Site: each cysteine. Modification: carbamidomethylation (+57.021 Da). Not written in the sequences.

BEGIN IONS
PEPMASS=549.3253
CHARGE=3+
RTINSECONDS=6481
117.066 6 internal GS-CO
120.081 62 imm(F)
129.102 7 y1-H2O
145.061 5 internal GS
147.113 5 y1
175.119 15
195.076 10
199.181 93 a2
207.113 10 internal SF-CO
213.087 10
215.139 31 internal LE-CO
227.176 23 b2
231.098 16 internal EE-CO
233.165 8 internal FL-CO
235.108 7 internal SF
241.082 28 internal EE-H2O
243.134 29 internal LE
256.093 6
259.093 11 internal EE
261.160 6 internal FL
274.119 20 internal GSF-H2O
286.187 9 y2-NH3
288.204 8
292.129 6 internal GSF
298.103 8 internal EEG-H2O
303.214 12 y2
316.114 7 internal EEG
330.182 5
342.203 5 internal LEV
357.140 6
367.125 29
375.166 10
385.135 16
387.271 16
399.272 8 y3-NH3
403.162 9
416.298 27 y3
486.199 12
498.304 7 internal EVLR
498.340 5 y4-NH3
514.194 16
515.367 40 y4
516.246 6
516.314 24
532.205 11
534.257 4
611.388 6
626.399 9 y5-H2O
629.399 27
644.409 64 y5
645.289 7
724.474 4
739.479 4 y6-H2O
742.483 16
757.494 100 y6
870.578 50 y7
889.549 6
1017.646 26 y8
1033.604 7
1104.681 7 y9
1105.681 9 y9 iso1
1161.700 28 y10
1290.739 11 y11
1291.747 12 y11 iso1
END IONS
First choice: ILEEGSFLLEVLRK
P(correct): 0.99
Modifications: none | Mass error: +5.5 ppm | Explained intensity: 74% | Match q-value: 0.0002 | Species: Mus musculus | Order not shown by the fragments: none

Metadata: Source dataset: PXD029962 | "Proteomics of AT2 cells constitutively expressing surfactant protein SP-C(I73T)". The biological material was derived from Mus musculus. Proteomic comparison of isolated lung alveolar type 2 cells from postnatal day 21 mice. Mice carry the surfactant protein C I73T knock-in mutation, with or without AT2-specific Emc3 deletion, and are compared with controls. The aim is to see how Emc3 loss changes the proteome altered by the mutation. The sample: strain: C57BL/6J; material: isolated lung alveolar type 2 cells; genotype: Sftpc I73T knock-in (I73T/CreERT). Cleavage enzyme: trypsin. Spectra from Q Exactive HF, fragmentation method HCD.